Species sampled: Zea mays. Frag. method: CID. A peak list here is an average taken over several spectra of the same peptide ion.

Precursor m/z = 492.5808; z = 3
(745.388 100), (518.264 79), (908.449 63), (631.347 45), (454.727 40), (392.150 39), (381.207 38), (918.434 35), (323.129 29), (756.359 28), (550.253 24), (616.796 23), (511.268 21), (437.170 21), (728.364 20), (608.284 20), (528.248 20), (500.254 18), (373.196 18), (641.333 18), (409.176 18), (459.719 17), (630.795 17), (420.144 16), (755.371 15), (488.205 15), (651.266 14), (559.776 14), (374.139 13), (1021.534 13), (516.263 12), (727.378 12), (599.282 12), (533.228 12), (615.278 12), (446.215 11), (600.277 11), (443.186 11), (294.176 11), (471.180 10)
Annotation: 294.176 [y2 +FK], 381.207 [y3 +S], 518.264 [y4 +H], 631.347 [y5 +I], 745.388 [y6 +N], 373.196 [y6²⁺], 908.449 [y7 +Y], 454.727 [y7²⁺], 1021.534 [y8 +L], 511.268 [y8²⁺], 500.254 [y4-H2O], 727.378 [y6-H2O], 728.364 [y6-NH3], 446.215 [y7-NH3²⁺], 559.776 [y9-NH3²⁺], 616.796 [y10-NH3²⁺], 323.129 [b3-H2O], 437.170 [b4-H2O], 550.253 [b5-H2O], 528.248 [int(YNIH)]
Candidate: EPNNLYNIHSFK
Confidence: very strong, 99%
Mods: none
Molecular formula: C67H98N18O20
Monoisotopic mass: 1474.7205 Da
Matched intensity: 64%
Cleavages seen: 7 of 11